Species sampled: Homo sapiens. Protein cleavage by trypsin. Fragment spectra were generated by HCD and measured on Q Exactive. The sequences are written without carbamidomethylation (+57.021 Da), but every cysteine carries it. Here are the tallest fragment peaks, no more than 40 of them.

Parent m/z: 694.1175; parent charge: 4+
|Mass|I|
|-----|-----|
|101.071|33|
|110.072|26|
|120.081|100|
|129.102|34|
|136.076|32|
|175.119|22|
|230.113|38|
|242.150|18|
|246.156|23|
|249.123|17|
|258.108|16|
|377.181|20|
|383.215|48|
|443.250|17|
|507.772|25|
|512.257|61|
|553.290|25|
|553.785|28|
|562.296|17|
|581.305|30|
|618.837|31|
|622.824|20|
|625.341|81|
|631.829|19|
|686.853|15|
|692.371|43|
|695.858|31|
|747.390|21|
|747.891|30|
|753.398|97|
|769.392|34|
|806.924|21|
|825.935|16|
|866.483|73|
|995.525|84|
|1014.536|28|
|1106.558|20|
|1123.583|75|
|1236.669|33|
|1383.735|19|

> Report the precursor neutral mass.
2772.441 Da, from (m/z − 1.00728) × 4.

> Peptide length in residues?
22 residues long.

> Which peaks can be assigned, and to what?
Q immonium (101.071) | H immonium (110.072) | F immonium (120.081) | b2++ (129.102) | Y immonium (136.076) | y1+ (175.119) | internal TQ (230.113) | internal LQ (242.150) | y2+ (246.156) | internal FT (249.123) | internal QE (258.108) | internal FTQ (377.181) | y3+ (383.215) | b7++ (443.250) | b8++ (507.772) | y4+ (512.257) | y9-H2O++ (553.290) | y9-NH3++ (553.785) | y9++ (562.296) | b9++ (581.305) | y10++ (618.837) | b10-H2O++ (622.824) | y5+ (625.341) | b10++ (631.829) | b11-H2O++ (686.853) | y11++ (692.371) | b11++ (695.858) | y12-H2O++ (747.390) | y12-NH3++ (747.891) | y6+ (753.398) | b12++ (769.392) | y13++ (806.924) | b13++ (825.935) | y7+ (866.483) | y8+ (995.525) | b8+ (1014.536) | y9-NH3+ (1106.558) | y9+ (1123.583) | y10+ (1236.669) | y11+ (1383.735)

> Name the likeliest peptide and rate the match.
KKHLNYTEFTQFLQELQLEHAR (99%)

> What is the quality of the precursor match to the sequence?
By calculation the m/z is 694.1160, which means an error of +2.2 ppm.

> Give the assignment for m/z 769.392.
Ion: b12++. m/z: 769.392. Corresponds to the first 12 residues (KKHLNYTEFTQF), charge 2+.